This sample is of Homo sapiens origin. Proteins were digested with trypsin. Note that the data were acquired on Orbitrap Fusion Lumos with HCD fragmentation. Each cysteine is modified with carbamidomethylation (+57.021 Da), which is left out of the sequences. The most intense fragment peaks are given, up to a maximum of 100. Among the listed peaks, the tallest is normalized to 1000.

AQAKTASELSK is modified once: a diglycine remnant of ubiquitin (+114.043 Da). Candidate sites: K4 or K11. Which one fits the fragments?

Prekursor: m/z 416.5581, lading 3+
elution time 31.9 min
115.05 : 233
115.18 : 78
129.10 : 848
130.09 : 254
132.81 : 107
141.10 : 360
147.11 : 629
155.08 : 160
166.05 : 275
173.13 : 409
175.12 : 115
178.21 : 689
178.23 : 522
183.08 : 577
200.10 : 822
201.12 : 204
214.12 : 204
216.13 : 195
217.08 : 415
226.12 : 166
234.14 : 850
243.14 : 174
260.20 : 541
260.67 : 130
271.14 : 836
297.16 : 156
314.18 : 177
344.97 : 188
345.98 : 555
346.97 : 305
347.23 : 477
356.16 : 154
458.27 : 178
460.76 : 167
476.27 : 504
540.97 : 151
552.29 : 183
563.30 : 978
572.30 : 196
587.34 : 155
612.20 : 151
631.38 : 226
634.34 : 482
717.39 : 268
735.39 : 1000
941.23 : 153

Site assignment: K4 (AQAK[GG]TASELSK). With the modification on K4 there is a fit to y_2 at 234.14, y_5 at 563.30 and y_7 at 735.39; with it on K11 there is not.

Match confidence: 99%
Ions assigned:
y_1-H2O	129.10
y_1-NH3	130.09
y_1	147.11
int LS-CO	173.13
b_2-NH3	183.08
b_2	200.10
int LS	201.12
y_2-H2O	216.13
int SE	217.08
y_2	234.14
a_3	243.14
b_3	271.14
int AK[GG]	314.18
y_3	347.23
y_4-H2O	458.27
y_4	476.27
y_5	563.30
y_6	634.34
y_7-H2O	717.39
y_7	735.39